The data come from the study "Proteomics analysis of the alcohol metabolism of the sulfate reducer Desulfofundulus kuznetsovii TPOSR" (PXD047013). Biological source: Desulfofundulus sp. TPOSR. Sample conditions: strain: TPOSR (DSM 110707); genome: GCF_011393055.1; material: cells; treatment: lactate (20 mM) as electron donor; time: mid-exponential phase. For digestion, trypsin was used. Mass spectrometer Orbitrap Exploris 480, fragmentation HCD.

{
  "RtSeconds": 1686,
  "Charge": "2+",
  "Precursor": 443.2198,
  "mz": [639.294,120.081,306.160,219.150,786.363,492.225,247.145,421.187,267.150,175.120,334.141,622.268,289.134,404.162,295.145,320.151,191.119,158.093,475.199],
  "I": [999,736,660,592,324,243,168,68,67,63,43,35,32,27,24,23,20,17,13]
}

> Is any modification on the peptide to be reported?
Modifications to report: none.

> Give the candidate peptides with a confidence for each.
  VFFADMR, 0.99

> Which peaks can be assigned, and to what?
F immonium at 120.081, y(1)-NH3 at 158.093, y(1) at 175.120, a(2) at 219.150, b(2) at 247.145, internal-FF-CO at 267.150, y(2)-NH3 at 289.134, internal-FF at 295.145, y(2) at 306.160, y(5)²⁺ at 320.151, internal-FAD at 334.141, y(3)-NH3 at 404.162, y(3) at 421.187, y(4)-NH3 at 475.199, y(4) at 492.225, y(5)-NH3 at 622.268, y(5) at 639.294, y(6) at 786.363

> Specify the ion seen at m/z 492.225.
Ion: y(4). m/z: 492.225. Corresponds to the last 4 residues (ADMR), charge 1+.